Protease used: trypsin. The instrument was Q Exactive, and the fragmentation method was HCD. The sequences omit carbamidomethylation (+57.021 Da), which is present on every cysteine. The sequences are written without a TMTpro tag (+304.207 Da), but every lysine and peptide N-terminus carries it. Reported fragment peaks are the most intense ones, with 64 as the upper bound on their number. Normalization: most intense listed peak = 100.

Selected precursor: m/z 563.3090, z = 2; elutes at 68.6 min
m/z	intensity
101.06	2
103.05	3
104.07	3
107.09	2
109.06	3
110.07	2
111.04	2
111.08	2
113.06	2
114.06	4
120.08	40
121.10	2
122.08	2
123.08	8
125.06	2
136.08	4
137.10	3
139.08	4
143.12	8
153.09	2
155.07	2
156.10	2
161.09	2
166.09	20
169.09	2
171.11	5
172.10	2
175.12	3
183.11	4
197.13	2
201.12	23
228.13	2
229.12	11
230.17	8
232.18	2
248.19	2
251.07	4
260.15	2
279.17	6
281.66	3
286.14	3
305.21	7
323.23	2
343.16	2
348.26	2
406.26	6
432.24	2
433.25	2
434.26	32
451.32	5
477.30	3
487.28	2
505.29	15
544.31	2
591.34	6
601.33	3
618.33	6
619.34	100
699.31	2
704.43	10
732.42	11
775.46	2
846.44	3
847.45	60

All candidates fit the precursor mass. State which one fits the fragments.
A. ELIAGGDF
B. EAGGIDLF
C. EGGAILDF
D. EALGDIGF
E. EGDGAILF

B; EAGGIDLF. b and y ions that find a matching peak: 2 for A, 7 for B, 4 for C, 3 for D and 4 for E.

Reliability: 99%
Peak labels: immonium F = 120.08, internal-GI-CO = 143.12, y1 = 166.09, internal-GI = 171.11, internal-ID-CO = 201.12, internal-GGI = 228.13, internal-ID = 229.12, y2 = 279.17, internal-GID = 286.14, whole tag = 305.21, internal-GGID = 343.16, a1 = 406.26, b1 = 434.26, a2 = 477.30, b2-H2O = 487.28, b2 = 505.29, b3-H2O = 544.31, a4 = 591.34, b4-H2O = 601.33, b4 = 619.34, a5 = 704.43, b5 = 732.42, b6 = 847.45